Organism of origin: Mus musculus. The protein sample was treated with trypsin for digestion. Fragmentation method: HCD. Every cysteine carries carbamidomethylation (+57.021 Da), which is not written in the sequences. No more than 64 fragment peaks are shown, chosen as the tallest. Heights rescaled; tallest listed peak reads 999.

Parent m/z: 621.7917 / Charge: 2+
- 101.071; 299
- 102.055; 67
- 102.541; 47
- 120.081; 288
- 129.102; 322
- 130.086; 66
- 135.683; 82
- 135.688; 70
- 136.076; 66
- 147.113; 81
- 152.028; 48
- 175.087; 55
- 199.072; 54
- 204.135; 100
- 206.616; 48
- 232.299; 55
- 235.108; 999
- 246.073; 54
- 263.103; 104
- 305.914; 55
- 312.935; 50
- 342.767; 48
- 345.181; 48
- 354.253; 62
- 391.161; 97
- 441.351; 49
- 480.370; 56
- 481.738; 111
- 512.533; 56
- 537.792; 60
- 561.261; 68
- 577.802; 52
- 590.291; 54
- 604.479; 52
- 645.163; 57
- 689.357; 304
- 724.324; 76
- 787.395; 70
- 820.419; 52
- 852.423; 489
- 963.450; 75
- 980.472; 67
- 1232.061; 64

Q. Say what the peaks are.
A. 101.071: immonium Q; 120.081: immonium F; 129.102: y(1)-H2O; 130.086: y(1)-NH3; 136.076: immonium Y; 147.113: y(1); 204.135: y(2); 235.108: a(2); 263.103: b(2); 345.181: y(6)^2; 391.161: b(3); 481.738: y(8)-H2O^2; 590.291: y(5); 689.357: y(6); 852.423: y(7); 963.450: y(8)-NH3; 980.472: y(8)

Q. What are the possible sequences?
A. DFQYVDRDGK
Conf.: 99%
Also possible: none

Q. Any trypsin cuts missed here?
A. 1 found, after R7.

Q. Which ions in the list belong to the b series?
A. b2 and b3.

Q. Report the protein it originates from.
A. Epsin-1 (Epn1, Q80VP1), residues 108 to 117.